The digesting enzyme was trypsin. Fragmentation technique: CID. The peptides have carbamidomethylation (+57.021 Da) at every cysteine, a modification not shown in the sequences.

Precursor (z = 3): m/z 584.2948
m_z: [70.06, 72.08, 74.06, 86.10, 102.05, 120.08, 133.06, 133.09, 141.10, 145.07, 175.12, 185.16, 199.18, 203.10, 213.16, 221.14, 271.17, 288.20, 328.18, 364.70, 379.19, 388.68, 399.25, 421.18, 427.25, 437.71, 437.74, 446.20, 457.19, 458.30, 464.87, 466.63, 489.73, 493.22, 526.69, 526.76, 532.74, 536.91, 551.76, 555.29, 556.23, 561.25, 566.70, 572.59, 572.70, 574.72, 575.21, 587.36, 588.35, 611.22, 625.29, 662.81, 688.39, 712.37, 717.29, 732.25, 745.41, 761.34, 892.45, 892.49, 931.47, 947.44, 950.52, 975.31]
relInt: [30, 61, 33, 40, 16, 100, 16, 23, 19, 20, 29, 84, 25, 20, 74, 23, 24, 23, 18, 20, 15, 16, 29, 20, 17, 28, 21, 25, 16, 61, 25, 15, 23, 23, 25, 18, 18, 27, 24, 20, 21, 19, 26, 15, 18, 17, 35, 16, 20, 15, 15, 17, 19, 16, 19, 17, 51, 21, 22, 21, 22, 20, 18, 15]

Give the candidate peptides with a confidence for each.
VLDVGCGTGFGTEGLLR
Confidence: near certain, 99%
Also possible: none

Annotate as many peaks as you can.
175.12 y1, 288.20 y2, 458.30 y4, 587.36 y5, 688.39 y6, 745.41 y7, 892.49 y8, 662.81 y13++, 712.37 y14++, 213.16 b2, 328.18 b3, 427.25 b4, 364.70 y7-NH3++, 437.74 y8-H2O++, 625.29 y12-H2O++, 72.08 imm V, 74.06 imm T, 86.10 imm L/I, 102.05 imm E, 120.08 imm F

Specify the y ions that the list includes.
y1, y2, y4, y5, y6, y7, y8, y13 and y14.

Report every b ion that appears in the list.
b2, b3 and b4.

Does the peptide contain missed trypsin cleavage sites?
There are none.

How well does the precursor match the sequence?
The m/z calculates to 584.2979, so the error is -5.4 ppm.